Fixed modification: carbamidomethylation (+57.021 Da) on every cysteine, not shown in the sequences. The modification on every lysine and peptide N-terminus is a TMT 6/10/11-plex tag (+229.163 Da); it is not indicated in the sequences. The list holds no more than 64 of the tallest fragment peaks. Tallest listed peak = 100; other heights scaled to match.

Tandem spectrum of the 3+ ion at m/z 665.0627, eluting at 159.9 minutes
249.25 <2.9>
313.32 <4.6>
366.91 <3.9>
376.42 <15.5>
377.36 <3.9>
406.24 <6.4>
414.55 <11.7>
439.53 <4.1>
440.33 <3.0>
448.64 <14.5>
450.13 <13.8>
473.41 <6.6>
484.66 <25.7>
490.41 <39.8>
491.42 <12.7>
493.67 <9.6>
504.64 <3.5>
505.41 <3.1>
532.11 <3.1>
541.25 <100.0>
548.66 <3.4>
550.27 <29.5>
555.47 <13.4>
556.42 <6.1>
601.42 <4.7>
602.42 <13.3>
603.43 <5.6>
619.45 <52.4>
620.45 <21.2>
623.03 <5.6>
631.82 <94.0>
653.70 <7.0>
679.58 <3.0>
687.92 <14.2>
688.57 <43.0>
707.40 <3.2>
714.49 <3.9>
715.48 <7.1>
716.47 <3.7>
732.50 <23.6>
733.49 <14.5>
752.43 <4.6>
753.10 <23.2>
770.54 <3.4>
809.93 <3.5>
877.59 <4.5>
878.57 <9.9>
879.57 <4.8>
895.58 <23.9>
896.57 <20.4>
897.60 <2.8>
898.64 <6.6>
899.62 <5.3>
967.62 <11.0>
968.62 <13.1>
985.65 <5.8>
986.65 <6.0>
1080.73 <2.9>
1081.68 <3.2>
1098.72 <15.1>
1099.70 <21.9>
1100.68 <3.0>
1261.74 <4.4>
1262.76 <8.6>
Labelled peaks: b9-H2O++ = 541.25, b10++ = 631.82, y3+ = 619.45, y2+ = 490.41, b9++ = 550.27, y5+ = 895.58, y4+ = 732.50, y3+ M+1 = 620.45, y1+ = 376.42, b9+ = 1098.72, y5++ = 448.64, y4+ M+1 = 733.49, b11++ = 687.92, b7++ = 450.13, b3+ = 555.47, y3-NH3+ = 602.42, b8-NH3+ = 968.62, y2+ M+1 = 491.42, b6++ = 414.55, b8-H2O+ = 967.62, y5-NH3+ = 878.57, b8++ = 493.67, y4-NH3+ = 715.48, y2-NH3+ = 473.41, b7+ = 898.64, b3+ M+1 = 556.42, b8+ = 985.65, y5-NH3+ M+1 = 879.57, y3-H2O+ = 601.42, y5-H2O+ = 877.59, b10+ = 1261.74, y1+ M+1 = 377.36, y4++ = 366.91, y4-H2O+ = 714.49, y4-NH3+ M+1 = 716.47, b5+ = 770.54, b9-NH3+ = 1081.68, b9-H2O+ = 1080.73
Match: LLVSQGASIYIENK (99%)
Chemical formula: C85[13C]8H155N19[15N]2O26; Precursor mass error: +0.1 ppm; Bonds covered: 10 of 13; Protein match: 26S proteasome non-ATPase regulatory subunit 10 (PSMD10, O75832); Stretches of unproven order: L1-V3, S4-Q5

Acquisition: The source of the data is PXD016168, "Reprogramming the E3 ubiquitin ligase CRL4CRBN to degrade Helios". Species sampled: Homo sapiens. Conditions of this sample: run type: fraction series; strain: Jurkat; material: cells; health: T-cell acute lymphoblastic leukemia cell line; time: 4 hours; tmt channels: vehicle (DMSO) x3, ALV1 1 µM, ALV2 1 µM; fraction: 24. The digest was prepared with trypsin. Acquisition details: instrument Orbitrap Fusion Lumos, fragmentation CID. The fragment scans are low resolution (about ±0.5 m/z).